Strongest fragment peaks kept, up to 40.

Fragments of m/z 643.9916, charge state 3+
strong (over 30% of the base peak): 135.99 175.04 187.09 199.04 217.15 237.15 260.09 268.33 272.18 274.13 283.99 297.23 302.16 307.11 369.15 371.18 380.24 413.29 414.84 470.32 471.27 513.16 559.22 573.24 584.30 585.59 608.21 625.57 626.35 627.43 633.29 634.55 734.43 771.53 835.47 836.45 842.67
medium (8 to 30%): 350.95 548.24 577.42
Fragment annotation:
  135.99 imm Y
  175.04 y1
  272.18 y2
  274.13 a2
  302.16 b2
  371.18 y3
  470.32 y4
  548.24 b9^2
  633.29 y5
  734.43 y6
  835.47 y7
  836.45 y7+i
ID: DWLSSYETLTTYVVPR
Confidence: 0.99
Other contenders: none found
Formula: C89H132N20O28
Calculated mass: 1928.9520 Da
Explained intensity: 38%
From protein: V-type proton ATPase subunit C (LOC101251661, A0A3Q7FN07)
Protein positions: 197-212
Species: Solanum lycopersicum
Neutral mass: 1928.953 Da
Order not shown by the fragments: D1-W2, L3-L9

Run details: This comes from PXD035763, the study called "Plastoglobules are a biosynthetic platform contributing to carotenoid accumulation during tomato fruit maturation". Sample origin: Solanum lycopersicum. Plastoglobules were isolated from chloroplasts of mature green tomato fruit and chromoplasts of ripe red fruit. Their proteomes were compared to test whether chromoplast plastoglobules act as a carotenoid biosynthesis platform. Two independent biological replicates were analysed per plastid type. Conditions of this sample: strain: Micro-Tom; material: fruit plastoglobules. The digestion used trypsin. Instrument | Orbitrap Exploris 480. Fragment m/z values are accurate only to about 0.5.